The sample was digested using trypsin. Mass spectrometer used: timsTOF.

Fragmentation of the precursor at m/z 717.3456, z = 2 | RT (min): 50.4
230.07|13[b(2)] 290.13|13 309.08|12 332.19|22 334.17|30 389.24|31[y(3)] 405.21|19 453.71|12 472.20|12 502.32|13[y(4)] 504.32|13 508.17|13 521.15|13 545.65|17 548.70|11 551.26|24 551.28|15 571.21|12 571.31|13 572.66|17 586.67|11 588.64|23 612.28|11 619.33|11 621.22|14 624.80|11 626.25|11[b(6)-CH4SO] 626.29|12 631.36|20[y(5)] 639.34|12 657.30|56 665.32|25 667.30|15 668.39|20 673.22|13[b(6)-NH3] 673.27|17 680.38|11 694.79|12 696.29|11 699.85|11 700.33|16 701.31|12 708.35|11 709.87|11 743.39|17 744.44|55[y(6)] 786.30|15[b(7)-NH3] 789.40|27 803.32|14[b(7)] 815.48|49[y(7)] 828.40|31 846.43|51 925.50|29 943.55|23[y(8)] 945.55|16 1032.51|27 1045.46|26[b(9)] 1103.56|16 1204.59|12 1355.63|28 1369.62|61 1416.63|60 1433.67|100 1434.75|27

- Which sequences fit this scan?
  NDNM[Oxidation]QALEILEK
Match probability: 0.99

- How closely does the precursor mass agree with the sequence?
  Computed m/z 717.3507, giving -7.1 ppm error.